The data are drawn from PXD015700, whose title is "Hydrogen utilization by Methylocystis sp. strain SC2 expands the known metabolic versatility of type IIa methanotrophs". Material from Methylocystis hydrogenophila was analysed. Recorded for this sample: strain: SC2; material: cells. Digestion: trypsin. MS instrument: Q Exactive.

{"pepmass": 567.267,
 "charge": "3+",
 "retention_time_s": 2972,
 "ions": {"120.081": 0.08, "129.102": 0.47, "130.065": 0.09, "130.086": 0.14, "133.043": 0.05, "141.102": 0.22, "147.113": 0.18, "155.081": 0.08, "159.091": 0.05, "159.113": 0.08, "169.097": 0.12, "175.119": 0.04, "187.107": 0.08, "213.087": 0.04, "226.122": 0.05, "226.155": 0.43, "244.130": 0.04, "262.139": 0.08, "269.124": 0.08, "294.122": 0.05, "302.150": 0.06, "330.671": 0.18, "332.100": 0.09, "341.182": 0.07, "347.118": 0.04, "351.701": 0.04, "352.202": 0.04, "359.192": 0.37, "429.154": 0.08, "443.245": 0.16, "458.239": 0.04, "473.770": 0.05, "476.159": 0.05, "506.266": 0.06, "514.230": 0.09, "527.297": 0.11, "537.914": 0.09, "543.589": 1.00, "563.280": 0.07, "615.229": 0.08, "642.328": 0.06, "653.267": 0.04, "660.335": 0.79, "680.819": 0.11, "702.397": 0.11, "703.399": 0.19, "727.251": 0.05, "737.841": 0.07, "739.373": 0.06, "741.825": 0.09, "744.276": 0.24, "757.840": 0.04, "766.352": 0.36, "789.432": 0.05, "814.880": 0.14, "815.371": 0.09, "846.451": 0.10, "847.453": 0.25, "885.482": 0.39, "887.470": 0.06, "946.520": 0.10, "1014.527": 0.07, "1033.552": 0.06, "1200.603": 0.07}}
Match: APGNC[+57.0215]WEPKPGFPDK
Estimated confidence: 99%
Modifications: carbamidomethylation on C5
Share of listed intensity explained: 78%
Bond coverage: 13 of 14
Observed mass: 1698.779 Da
Stretches of unproven order: P8-K9
Peak annotations: 147.113 = y1 | 262.139 = y2 | 359.192 = y3 | 506.266 = y4 | 563.280 = y5 | 660.335 = y6 | 330.671 = y6^2 | 885.482 = y8 | 443.245 = y8^2 | 1014.527 = y9 | 1200.603 = y10 | 680.819 = y11^2 | 737.841 = y12^2 | 766.352 = y13^2 | 814.880 = y14^2 | 543.589 = y14^3 | 169.097 = b2 | 226.122 = b3 | 129.102 = y1-H2O | 130.086 = y1-NH3 | 244.130 = y2-H2O | 341.182 = y3-H2O | 642.328 = y6-H2O | 757.840 = y13-NH3^2 | 141.102 = a2 | 155.081 = int PG | 213.087 = int PD | 226.155 = int PK | 269.124 = int PGN | 302.150 = int PGF | 332.100 = int GNC[+57.0215] | 347.118 = int C[+57.0215]W | 429.154 = int PGNC[+57.0215] | 476.159 = int C[+57.0215]WE | 514.230 = int PGFPD | 527.297 = int PKPGF | 744.276 = int PGNC[+57.0215]WE | 120.081 = immonium F | 133.043 = immonium C(cam) | 159.091 = immonium W